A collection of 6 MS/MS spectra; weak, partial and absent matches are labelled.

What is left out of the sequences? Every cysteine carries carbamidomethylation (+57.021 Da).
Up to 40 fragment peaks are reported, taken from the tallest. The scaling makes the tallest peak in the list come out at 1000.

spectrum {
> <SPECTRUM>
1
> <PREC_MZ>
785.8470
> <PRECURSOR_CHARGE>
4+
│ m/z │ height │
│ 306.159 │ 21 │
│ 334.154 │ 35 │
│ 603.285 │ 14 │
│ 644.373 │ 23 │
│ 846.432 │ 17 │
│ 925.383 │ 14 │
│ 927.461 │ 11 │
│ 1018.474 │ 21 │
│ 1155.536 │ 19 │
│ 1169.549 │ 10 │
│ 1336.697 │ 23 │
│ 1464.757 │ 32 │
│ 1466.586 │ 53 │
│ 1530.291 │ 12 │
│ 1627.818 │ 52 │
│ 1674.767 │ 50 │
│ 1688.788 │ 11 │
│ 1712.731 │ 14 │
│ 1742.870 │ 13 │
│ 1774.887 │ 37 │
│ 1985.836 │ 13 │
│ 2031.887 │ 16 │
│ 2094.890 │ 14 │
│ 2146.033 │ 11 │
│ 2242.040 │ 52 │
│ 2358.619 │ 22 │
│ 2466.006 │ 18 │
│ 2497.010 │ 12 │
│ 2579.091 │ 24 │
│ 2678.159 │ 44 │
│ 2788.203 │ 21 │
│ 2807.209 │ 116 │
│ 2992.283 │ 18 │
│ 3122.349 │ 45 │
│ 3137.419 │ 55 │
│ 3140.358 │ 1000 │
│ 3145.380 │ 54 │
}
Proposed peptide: FWEVISDEHGIDPTGTYHGDSDLQLDR and a potassium ion in place of a proton (+37.956 Da), position not fixed by the fragments, low
Fragment annotation:
mz,ion
644.373,y5
846.432,y7
1018.474,y9
1155.536,y10
1674.767,y15
2466.006,y22
2579.091,y23
2678.159,y24
2807.209,y25
334.154,b2
1466.586,b12
1985.836,b17
2497.010,b22
306.159,a2
3140.358,p

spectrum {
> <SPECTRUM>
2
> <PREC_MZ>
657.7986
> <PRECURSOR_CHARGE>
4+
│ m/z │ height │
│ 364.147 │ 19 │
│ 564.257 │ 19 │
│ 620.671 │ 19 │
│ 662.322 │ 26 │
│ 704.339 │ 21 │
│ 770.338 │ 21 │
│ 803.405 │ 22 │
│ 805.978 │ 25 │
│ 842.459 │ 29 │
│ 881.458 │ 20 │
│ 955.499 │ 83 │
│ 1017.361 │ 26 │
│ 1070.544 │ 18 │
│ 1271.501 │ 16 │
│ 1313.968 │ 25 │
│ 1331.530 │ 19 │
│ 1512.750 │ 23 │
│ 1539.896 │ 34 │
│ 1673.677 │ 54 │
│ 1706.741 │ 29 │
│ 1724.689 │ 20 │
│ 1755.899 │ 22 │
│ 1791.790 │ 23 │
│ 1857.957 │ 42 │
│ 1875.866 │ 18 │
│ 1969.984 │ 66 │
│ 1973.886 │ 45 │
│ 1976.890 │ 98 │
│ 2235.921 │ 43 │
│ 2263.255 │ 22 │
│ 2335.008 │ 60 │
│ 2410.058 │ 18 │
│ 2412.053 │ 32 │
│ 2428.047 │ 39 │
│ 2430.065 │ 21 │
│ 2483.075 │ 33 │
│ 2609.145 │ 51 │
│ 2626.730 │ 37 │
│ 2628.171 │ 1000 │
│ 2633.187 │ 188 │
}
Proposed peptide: SLDLFNCEVTNLNDYRENVFK, carrying a calcium ion in place of two protons (+37.947 Da) at an undetermined site, low
Fragment annotation:
mz,ion
955.499,y7
1070.544,y8
1512.750,y12
2428.047,y19
1017.361,b8
1331.530,b11
1673.677,b14
2235.921,b18
2335.008,b19
2410.058,y19-H2O
2628.171,p

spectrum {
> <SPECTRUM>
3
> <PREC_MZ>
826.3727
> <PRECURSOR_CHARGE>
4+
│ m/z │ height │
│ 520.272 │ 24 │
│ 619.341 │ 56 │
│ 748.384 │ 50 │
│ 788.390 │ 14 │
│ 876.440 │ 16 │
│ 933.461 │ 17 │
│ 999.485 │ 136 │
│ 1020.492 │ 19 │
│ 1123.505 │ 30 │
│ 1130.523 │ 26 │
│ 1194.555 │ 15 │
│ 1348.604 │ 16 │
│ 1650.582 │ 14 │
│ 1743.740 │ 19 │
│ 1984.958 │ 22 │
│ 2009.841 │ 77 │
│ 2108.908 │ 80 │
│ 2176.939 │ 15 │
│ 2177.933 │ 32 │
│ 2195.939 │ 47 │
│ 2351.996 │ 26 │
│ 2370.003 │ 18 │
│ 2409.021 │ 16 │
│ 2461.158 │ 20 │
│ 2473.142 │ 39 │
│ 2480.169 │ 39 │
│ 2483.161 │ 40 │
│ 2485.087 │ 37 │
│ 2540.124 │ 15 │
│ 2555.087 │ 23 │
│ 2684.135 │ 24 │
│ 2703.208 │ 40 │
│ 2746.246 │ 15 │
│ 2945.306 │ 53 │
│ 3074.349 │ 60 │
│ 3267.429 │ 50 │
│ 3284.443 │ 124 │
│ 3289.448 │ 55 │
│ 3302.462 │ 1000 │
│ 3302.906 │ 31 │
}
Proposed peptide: DIENQYETQITQIEHEVSSSGQEVQSSAK + a calcium ion in place of two protons (+37.947 Da) (site open), fairly high
Fragment annotation:
mz,ion
520.272,y5
619.341,y6
748.384,y7
876.440,y8
933.461,y9
1020.492,y10
1194.555,y12
2540.124,y23
2703.208,y24
2945.306,y26
3074.349,y27
1743.740,b14
2009.841,b16
2108.908,b17
2195.939,b18
2370.003,b20
2555.087,b22
2684.135,b23
2177.933,b18-H2O
2351.996,b20-H2O
2409.021,b21-H2O
3302.462,p

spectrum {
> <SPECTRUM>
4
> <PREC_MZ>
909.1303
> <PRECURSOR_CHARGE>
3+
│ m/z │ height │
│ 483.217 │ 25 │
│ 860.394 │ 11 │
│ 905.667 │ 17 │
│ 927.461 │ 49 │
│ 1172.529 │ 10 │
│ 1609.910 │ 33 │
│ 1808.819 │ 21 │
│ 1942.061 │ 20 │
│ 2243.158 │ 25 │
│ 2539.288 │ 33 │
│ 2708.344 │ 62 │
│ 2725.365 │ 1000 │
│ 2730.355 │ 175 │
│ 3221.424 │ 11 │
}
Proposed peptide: DAT(-h2o)NVGDEGGFAPNILENKEGLELLK, very low; D(-h2o)ATNVGDEGGFAPNILENKEGLELLK, very low
Fragment annotation for the leading candidate:
mz,ion
1609.910,y14
1942.061,y18
2243.158,y21
2539.288,y24
483.217,b5
2725.365,p

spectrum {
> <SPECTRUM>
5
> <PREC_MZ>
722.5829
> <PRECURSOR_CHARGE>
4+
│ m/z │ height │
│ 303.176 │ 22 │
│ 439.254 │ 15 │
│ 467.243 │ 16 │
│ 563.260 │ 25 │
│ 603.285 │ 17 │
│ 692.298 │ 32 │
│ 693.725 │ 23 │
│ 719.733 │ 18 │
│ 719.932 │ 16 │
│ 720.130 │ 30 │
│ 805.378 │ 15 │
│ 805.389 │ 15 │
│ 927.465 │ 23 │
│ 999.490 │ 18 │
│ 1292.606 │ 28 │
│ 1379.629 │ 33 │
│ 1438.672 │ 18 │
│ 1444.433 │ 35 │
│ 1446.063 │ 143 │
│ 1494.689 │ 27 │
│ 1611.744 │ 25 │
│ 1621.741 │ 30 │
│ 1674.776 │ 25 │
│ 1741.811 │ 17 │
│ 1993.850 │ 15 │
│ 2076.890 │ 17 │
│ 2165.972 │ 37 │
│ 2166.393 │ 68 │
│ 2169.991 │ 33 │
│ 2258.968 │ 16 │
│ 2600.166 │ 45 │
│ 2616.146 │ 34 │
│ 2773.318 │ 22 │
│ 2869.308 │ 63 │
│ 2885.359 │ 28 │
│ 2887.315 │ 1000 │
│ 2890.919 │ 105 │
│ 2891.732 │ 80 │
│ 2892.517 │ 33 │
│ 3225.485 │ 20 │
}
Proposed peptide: SSILLDVKPWDDETDMAKLEECVR with a calcium ion in place of two protons (+37.947 Da); the site is not settled, low
Fragment annotation:
mz,ion
563.260,y4
692.298,y5
805.389,y6
467.243,y7^2
2258.968,y18
2600.166,y21
1292.606,b11
2887.315,p

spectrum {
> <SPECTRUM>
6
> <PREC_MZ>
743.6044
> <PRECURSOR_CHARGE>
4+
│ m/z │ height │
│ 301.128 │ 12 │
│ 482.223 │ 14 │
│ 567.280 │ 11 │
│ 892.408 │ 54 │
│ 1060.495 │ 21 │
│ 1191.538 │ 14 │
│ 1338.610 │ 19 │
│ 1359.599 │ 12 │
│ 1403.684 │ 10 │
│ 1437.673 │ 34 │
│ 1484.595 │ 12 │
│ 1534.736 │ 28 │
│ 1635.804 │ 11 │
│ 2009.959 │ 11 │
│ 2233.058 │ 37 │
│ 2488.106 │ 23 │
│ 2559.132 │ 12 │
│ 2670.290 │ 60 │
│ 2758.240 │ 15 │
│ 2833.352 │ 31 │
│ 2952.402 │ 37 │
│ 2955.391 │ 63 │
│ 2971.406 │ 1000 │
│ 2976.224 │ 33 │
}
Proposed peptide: VIISAPSADAPMFVMGVNHEKYDNSLK plus a calcium ion in place of two protons (+37.947 Da), site not determined, low
Fragment annotation:
mz,ion
567.280,y9^2
1403.684,y12
1534.736,y13
2488.106,y22
2559.132,y23
892.408,b9
1060.495,b11
1191.538,b12
1338.610,b13
1437.673,b14
2233.058,b21
2971.406,p

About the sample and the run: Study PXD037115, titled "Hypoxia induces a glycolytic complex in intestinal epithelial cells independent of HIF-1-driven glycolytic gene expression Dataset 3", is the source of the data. Taxon: Homo sapiens. For digestion, trypsin was used. These spectra were measured on Q Exactive. Note that fragments of known charge are reported as if singly charged.